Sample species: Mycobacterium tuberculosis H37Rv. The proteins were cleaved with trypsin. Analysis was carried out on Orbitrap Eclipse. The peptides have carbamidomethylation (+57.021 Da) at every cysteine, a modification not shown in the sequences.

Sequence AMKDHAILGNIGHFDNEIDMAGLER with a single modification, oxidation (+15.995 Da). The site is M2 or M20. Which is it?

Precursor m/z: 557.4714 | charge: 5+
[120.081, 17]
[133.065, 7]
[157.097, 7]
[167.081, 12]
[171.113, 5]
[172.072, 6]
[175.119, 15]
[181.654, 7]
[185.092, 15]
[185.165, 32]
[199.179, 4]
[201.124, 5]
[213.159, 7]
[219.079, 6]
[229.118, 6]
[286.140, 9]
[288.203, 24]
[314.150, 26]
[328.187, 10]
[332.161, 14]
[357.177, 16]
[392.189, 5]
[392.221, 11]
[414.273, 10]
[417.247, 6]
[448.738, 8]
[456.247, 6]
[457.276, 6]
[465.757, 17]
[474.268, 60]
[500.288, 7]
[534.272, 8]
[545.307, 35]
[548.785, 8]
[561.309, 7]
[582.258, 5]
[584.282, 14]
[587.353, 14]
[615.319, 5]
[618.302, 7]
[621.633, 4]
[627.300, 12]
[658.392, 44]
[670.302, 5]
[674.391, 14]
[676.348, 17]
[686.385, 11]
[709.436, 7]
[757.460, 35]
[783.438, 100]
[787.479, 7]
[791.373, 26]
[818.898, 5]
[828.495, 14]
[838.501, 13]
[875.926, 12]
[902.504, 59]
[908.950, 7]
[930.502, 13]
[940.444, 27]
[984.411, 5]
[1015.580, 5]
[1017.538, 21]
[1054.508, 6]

y6 at 676.348, y7 at 791.373 and b17^2 at 940.444 can be matched with the modification on M2, but not with it on M20. The site is M2: AM[Oxidation]KDHAILGNIGHFDNEIDMAGLER.

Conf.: 99%
Fragment matches:
mz,ion
175.12,y1
417.25,y3
474.27,y4
545.31,y5
676.35,y6
791.37,y7
219.08,b2
670.30,b6
392.19,b7^2
448.74,b8^2
534.27,b10^2
818.90,b15^2
875.93,b16^2
584.28,b16^3
940.44,b17^2
627.30,b17^3
1054.51,b19^2
120.08,immonium F
Probable second peptide in the scan: GDLAVAIDALR, charge 2, m/z 557.32; its peaks: b3 286.14, y2 288.20, b4 357.18, b5 456.25, y5 587.35, y6 658.39, y7 757.46, y8 828.50